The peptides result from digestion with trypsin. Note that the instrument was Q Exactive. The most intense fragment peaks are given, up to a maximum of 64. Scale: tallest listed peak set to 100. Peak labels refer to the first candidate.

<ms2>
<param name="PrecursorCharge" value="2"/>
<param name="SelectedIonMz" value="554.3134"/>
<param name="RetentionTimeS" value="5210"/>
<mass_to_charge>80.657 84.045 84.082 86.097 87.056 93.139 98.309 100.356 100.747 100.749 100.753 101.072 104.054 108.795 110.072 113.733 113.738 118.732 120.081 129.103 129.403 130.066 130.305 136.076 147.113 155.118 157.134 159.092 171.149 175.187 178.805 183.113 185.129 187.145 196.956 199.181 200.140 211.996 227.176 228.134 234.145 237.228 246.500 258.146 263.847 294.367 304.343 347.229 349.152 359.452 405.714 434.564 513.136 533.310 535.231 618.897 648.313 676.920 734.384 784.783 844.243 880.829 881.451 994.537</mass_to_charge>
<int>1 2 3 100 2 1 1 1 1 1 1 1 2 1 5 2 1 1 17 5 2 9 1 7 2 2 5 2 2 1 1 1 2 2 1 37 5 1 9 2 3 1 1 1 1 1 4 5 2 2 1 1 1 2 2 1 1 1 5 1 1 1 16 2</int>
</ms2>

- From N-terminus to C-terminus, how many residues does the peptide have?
  It contains 9 residues.

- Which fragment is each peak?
  y1 (147.113); y2 (234.145); y3 (347.229); y4 (533.310); y6 (734.384); y7 (881.451); y8 (994.537); b2 (227.176); y1-H2O (129.103); a2 (199.181); int FSN (349.152); int FSNW (535.231); imm. K-NH3 (84.082); imm. L/I (86.097); imm. N (87.056); imm. F (120.081); imm. W (159.092)

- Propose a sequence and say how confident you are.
  1) ILFSNWLSK - high

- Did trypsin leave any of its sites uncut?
  It has none.